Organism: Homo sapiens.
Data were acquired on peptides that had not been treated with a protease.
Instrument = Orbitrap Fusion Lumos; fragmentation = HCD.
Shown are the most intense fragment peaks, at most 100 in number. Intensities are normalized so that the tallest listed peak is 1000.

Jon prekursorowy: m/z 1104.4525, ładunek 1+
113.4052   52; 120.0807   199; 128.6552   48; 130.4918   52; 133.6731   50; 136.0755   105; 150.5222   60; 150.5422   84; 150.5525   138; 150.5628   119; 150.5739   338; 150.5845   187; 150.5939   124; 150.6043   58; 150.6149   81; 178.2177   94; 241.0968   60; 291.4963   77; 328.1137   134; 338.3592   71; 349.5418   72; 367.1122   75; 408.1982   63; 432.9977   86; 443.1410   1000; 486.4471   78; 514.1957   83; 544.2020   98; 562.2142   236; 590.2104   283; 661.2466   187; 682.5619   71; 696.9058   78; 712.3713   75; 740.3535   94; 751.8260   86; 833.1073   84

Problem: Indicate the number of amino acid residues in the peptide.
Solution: It contains 9 residues.

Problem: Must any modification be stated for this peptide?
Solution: Yes. The peptide carries the following: cyclisation to pyroglutamate on the N-terminus.

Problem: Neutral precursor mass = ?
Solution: 1103.445 Da, calculated as (m/z − 1.00728) × 1.

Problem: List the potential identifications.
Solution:
1. (-17.03)-QSEDFAVYY (very strong)

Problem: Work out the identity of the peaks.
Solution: immonium F 120.0807; immonium Y 136.0755; b(3) 328.1137; b(4) 443.1410; a(5) 562.2142; b(5) 590.2104; b(6) 661.2466